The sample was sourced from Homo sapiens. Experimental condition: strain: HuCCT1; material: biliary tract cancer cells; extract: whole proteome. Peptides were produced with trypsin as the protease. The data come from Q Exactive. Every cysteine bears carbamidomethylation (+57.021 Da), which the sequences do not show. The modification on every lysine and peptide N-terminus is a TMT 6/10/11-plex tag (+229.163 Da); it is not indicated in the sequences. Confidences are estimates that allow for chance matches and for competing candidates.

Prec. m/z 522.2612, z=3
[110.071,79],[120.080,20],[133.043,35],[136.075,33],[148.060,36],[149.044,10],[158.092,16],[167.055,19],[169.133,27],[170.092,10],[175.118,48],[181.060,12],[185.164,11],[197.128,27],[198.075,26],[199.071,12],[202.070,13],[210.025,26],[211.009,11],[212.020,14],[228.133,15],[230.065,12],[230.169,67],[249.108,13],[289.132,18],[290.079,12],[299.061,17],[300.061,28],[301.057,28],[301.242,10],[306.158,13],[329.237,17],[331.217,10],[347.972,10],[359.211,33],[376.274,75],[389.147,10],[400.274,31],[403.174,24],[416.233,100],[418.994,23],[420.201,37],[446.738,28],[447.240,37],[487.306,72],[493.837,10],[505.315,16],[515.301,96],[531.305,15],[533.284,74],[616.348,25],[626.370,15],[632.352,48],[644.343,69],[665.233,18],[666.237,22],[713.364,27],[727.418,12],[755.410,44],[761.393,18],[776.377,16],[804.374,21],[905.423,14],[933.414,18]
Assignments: 133.043 imm(C(cam)); 158.092 y1-NH3; 175.118 y1; 230.169 tag ion; 289.132 y2-NH3; 306.158 y2; 331.217 a1; 359.211 b1; 389.147 int VEC; 403.174 y3-NH3; 416.233 b2; 420.201 y3; 487.306 a3; 515.301 b3; 533.284 y4; 616.348 a4; 632.352 y5; 644.343 b4; 761.393 y6; 776.377 a5; 804.374 b5; 905.423 a6; 933.414 b6
ID: EGVECEVINMR (very strong)
Mods: only the fixed ones
Formula: C61[13C]4H110N17[15N]O22S2
Precursor mass error: +1.9 ppm
Intensity explained: 49%
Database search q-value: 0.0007
Source protein: Pyruvate dehydrogenase E1 component subunit beta, mitochondrial (PDHB, P11177)
Taxon: Homo sapiens
Neutral mass: 1563.762 Da
Residues the ladder does not order: none